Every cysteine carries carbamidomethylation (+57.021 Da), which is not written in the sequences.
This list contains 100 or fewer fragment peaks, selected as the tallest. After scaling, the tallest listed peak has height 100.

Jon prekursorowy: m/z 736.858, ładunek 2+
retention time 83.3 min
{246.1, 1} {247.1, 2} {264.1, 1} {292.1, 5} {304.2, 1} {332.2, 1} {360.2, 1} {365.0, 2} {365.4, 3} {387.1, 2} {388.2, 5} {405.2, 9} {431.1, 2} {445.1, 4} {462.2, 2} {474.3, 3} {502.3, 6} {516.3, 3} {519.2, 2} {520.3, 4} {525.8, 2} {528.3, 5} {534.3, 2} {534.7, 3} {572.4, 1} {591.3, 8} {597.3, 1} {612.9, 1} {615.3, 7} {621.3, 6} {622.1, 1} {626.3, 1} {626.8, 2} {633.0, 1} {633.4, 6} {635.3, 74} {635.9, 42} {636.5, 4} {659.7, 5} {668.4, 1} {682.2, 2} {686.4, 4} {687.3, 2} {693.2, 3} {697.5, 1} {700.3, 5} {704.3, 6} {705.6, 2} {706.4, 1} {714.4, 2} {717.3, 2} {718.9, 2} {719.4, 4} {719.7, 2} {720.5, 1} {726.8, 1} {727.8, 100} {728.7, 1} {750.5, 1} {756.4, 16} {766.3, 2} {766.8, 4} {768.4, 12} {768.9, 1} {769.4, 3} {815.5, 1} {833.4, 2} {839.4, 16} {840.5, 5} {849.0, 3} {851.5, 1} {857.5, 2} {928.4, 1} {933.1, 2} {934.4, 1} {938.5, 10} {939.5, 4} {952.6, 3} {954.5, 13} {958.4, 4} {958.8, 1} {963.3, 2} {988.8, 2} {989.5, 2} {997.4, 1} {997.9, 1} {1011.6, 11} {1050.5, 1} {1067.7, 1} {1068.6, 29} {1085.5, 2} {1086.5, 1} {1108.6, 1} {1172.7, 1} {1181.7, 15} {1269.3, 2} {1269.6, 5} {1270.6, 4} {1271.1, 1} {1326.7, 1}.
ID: QYIGGPTPMYFAK, 0.99
PTMs: none
Theoretical neutral mass: 1471.7170 Da
Matched intensity: 44%
Bonds covered: 7 of 12
From protein: Tryptophan synthase (AB1Y20_005804, A0AB34J0V0)
Observed mass: 1471.701 Da
Residues whose order the peaks leave open: Q1-Y2, P8-M9, Y10-K13
Peak identities: 528.3 = y4 | 756.4 = y6 | 857.5 = y7 | 954.5 = y8 | 1011.6 = y9 | 1068.6 = y10 | 534.7 = y10²⁺ | 1181.7 = y11 | 591.3 = y11²⁺ | 292.1 = b2 | 405.2 = b3 | 519.2 = b5 | 839.4 = y7-H2O | 388.2 = b3-NH3 | 502.3 = b5-NH3 | 700.3 = b7-NH3 | 727.8 = precursor-H2O²⁺

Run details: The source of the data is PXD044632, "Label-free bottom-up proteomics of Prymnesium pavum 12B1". Origin (species): Prymnesium parvum. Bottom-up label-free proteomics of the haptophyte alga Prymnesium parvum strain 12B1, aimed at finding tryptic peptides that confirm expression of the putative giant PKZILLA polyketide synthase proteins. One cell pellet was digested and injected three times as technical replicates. Experimental condition: strain: 12B1; material: lyophilized cell pellet; extract: tryptic peptides (urea/SDS lysate). The protease here was trypsin. Precursors were fragmented using CID; instrument: Orbitrap Fusion. Fragments were measured at unit resolution, so match them within 0.5 m/z.